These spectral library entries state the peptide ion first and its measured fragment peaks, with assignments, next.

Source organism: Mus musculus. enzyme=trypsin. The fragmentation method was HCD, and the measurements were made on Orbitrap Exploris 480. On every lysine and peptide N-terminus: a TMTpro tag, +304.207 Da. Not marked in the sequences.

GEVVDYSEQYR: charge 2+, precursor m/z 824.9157
102.056 4 imm. E
110.072 16
112.087 4 imm. R-NH3
136.076 18 imm. Y
158.093 9 y_1-NH3
175.119 31 y_1
185.165 15
213.160 16
217.082 4 internal SE
230.077 4
230.171 13
232.177 5
233.180 10
251.103 3 internal YS
251.114 7
305.214 14 tag ion
321.156 5 y_2-NH3
338.182 5 y_2
343.161 6
362.235 5 b_1
388.287 5
392.246 10
420.241 7
431.204 4
432.254 4
433.274 4
449.215 5 y_3-NH3
451.320 23
463.284 4 a_2
466.241 19 y_3
491.280 12 b_2
491.315 5
522.358 4
562.352 4 a_3
579.380 3
590.349 14 b_3
636.402 12
648.353 5
682.317 5 y_5
689.417 10 b_4
693.376 10
711.386 6
756.460 5
804.446 32 b_5
827.371 6 y_6-H2O
828.352 5 y_6-NH3
845.380 100 y_6
862.498 22
892.425 6
960.407 7 y_7
967.509 4 b_6
1009.500 4
1059.475 5 y_8
1158.545 10 y_9
1183.584 4 b_8
1344.604 4
1416.642 5
1469.666 6
1470.655 19
1473.660 3
1486.681 15
1487.680 60
1493.693 10
1515.671 3
Confidence in the match: near certain

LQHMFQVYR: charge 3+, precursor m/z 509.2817
101.072 8 imm. Q
104.053 6 imm. M
110.072 100 imm. H
112.087 2 imm. R-NH3
115.087 2
116.071 2
120.081 9 imm. F
136.076 8 imm. Y
158.093 4 y_1-NH3
165.102 3
175.119 17 y_1
193.109 4
195.656 2
200.140 2 internal QV-CO
206.093 4
206.100 1
221.104 4
228.135 2 internal QV
230.171 2
235.145 2 internal VY-CO
249.099 2
251.122 4 internal MF-CO
263.140 1 internal VY
269.107 4 internal HM
276.135 14 internal FQ
279.117 2 internal MF
305.214 10 tag ion
319.701 3
320.217 2
321.156 9 y_2-NH3
328.215 3
333.699 1 b_3-NH3^2
338.182 5 y_2
342.212 12 b_3^2
375.203 4 internal FQV
388.289 1
390.303 8 a_1
398.165 1
407.175 5 internal MFQ
407.732 2 b_4^2
417.297 2
418.299 34 b_1
420.225 3 y_3-NH3
435.325 8
437.252 6 y_3
451.321 2
489.780 2
490.743 2 y_7^2
506.243 2 internal MFQV
518.363 7 a_2
544.235 1 internal QHMF
545.355 3
546.359 62 b_2
547.300 3 y_4-H2O
548.283 4 y_4-NH3
565.310 13 y_4
655.423 3 a_3
683.418 5 b_3
695.352 2 y_5-NH3
712.379 40 y_5
843.420 29 y_6
980.479 9 y_7
1091.510 2 y_8-NH3
1108.539 4 y_8
Confidence in the match: near certain

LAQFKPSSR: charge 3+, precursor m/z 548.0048
101.071 11 imm. Q
110.072 18
112.087 12 imm. R-NH3
120.081 23 imm. F
158.093 11 y_1-NH3
175.119 53 y_1
185.092 8
230.171 39
305.214 48 tag ion
386.204 9
388.288 36
390.305 19 a_1
409.998 16
418.299 39 b_1
429.209 31 y_4-NH3
446.236 83 y_4
451.320 19
461.306 5
489.337 21 b_2
584.890 9
589.401 5 a_3
598.887 24 b_5^2
612.856 14 y_8^2
617.396 36 b_3
669.399 8
706.919 9
735.932 11
736.469 8 a_4
740.440 16
740.937 53
741.435 67
742.940 46
743.440 50
743.943 75
764.466 23 b_4
781.490 12
878.539 14 y_5
1025.608 14 y_6
1042.646 12
1136.641 8 y_7-NH3
1153.666 9 y_7
1224.705 27 y_8
1257.713 11
1302.699 10
1308.716 5
1312.730 11
1314.736 18
1316.729 13
1317.731 23
1319.724 46
1321.724 59
1325.746 27
1327.745 54
1329.752 48
1331.761 100
1333.759 76
1345.722 9
1348.720 8
1350.719 12
1352.720 5
1353.730 10
1355.735 11
1357.746 10
1359.752 16
Confidence in the match: near certain